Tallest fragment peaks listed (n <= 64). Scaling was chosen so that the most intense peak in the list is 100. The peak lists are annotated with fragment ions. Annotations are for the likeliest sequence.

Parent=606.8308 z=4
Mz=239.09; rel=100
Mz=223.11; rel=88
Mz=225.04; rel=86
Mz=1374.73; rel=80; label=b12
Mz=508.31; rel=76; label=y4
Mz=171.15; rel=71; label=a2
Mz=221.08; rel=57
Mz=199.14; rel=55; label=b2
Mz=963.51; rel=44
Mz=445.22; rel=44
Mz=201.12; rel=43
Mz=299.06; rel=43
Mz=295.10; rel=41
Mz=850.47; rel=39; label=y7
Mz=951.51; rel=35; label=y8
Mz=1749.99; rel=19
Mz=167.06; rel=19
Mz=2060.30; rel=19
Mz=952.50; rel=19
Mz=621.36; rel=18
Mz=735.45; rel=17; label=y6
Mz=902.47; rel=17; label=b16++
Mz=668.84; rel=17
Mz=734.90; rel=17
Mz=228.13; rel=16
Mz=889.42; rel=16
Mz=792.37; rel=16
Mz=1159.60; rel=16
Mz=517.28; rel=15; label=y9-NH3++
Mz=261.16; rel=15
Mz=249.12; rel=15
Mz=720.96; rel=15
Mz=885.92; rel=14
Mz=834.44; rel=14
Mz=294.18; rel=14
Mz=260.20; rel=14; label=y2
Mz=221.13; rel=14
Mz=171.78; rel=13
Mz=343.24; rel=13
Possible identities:
  VVLNEKDKAYVDVTDNLTFLK (90%)
PTMs: none
Elemental formula: C110H178N26O35
Bonds covered: 8 of 20
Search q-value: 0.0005
Observed mass: 2423.294 Da

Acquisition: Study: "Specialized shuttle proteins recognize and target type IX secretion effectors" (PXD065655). The sample analysed here came from Flavobacterium johnsoniae. Conditions of this sample: strain: CJ1827 (streptomycin-resistant derivative of ATCC 17061); material: cell lysate; medium: Casitone Yeast Extract (CYE); extract: anti-GFP co-immunoprecipitation after DSSO cross-linking. Digestion: trypsin. Data acquired on Q Exactive Plus. The peak lists were processed by MaxQuant, which moves fragments of known charge to their 1+ m/z.